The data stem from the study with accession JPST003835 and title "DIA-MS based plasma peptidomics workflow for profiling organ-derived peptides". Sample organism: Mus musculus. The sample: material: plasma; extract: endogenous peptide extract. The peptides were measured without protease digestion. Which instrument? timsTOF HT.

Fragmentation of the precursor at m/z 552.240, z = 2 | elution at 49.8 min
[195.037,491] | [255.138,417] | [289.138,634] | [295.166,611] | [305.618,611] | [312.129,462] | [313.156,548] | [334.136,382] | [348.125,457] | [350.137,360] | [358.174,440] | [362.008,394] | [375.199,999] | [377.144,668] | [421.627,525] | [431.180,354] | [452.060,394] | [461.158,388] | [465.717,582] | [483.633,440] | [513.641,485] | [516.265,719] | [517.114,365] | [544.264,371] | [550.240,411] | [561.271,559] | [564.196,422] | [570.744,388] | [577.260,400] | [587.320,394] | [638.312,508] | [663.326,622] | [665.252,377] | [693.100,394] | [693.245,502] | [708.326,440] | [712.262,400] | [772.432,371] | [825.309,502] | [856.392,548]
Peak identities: b5 at 564.196; b7 at 825.309; y6-H2O at 708.326; y7-NH3 at 856.392; b6-H2O at 693.245; a3 at 350.137
Rank 1: DDFGEFNLF (80%); DFFDDANLF (10%)
Precursor neutral mass: 1102.465 Da